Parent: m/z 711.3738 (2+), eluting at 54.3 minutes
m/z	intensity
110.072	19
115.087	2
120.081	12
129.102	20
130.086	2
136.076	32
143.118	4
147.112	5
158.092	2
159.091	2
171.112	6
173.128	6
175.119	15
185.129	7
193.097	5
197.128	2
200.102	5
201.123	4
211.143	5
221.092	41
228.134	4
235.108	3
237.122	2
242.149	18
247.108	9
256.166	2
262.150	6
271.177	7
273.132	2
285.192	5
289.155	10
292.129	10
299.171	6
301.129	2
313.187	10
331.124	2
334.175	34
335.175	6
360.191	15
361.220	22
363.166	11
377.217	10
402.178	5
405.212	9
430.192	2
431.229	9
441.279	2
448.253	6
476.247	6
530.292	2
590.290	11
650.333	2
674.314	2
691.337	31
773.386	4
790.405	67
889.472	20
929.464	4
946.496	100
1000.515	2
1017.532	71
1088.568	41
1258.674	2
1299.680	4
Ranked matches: {"YGLAAGVVTNDVSR": 0.99}
Modifications: none
Explained intensity: 77%
Bond coverage: 13 of 13
From protein: aldehyde dehydrogenase (NAD(+)) (DPMN_103504, A0A9D4HA63)
Taxon: Dreissena polymorpha
Residues the ladder does not order: none
Fragment assignments:
* 136.076 = imm(Y)
* 143.118 = internal GL-CO
* 158.092 = y1-NH3
* 171.112 = internal GL
* 173.128 = internal VT-CO
* 175.119 = y1
* 185.129 = internal LA
* 193.097 = a2
* 200.102 = internal AAG
* 201.123 = internal VT
* 221.092 = b2
* 228.134 = internal AGV
* 242.149 = internal GLA
* 256.166 = internal LAA
* 262.150 = y2
* 299.171 = internal AAGV
* 313.187 = internal GLAA
* 331.124 = internal TND
* 334.175 = b3
* 361.220 = y3
* 377.217 = a4
* 405.212 = b4
* 430.192 = internal VTND
* 448.253 = a5
* 476.247 = b5
* 590.290 = y5
* 674.314 = y6-NH3
* 691.337 = y6
* 790.405 = y7
* 889.472 = y8
* 929.464 = b10-NH3
* 946.496 = b10
* 1017.532 = y10
* 1088.568 = y11
* 1258.674 = y13

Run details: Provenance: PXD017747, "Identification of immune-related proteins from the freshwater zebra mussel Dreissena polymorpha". Sample species: Dreissena polymorpha. The proteins had been digested by trypsin. The mass spectrometer used for acquisition was Q Exactive HF.